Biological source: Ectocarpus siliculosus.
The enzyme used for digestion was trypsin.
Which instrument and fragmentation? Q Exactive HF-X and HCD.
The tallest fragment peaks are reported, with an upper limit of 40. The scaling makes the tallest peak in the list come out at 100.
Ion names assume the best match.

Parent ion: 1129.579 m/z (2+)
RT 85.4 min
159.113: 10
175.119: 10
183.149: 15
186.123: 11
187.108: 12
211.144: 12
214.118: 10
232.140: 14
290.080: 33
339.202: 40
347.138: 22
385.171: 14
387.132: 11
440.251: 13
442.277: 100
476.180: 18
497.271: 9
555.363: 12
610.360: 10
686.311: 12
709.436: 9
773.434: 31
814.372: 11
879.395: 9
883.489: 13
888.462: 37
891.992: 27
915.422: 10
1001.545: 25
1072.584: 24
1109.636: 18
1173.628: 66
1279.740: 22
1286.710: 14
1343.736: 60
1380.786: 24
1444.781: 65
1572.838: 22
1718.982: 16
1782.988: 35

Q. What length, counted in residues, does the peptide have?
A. Peptide length = 21 residues.

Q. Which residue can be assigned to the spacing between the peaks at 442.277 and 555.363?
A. Observed difference: 113.086. Matching residue: leucine or isoleucine (L/I). Residue mass: 113.084.

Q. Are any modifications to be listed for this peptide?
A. Yes. Present: carbamidomethylation on C3 and oxidation on M16.

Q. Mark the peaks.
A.
- 175.119: y1+
- 232.140: y2+
- 442.277: y4+
- 555.363: y5+
- 773.434: y7+
- 888.462: y8+
- 1001.545: y9+
- 1072.584: y10+
- 1173.628: y11+
- 1286.710: y12+
- 1343.736: y13+
- 1444.781: y14+
- 1572.838: y15+
- 1782.988: y17+
- 891.992: y17++
- 187.108: b2+
- 347.138: b3+
- 476.180: b4+
- 686.311: b6+
- 814.372: b7+
- 915.422: b8+
- 709.436: y7-CH4SO+
- 1109.636: y11-CH4SO+
- 1279.740: y13-CH4SO+
- 1380.786: y14-CH4SO+
- 1718.982: y17-CH4SO+
- 159.113: a2+
- 183.149: internal PL-CO
- 211.144: internal PL
- 290.080: internal C[Carbamidomethyl]E
- 339.202: internal PLQ
- 387.132: internal C[Carbamidomethyl]EP
- 440.251: internal PLQT
- 497.271: internal PLQTG
- 610.360: internal PLQTGI

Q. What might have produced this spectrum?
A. SVC[Carbamidomethyl]EPLQTGITAIDAM[Oxidation]IPIGR
Probability correct: 0.99

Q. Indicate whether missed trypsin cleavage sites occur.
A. Count: 0.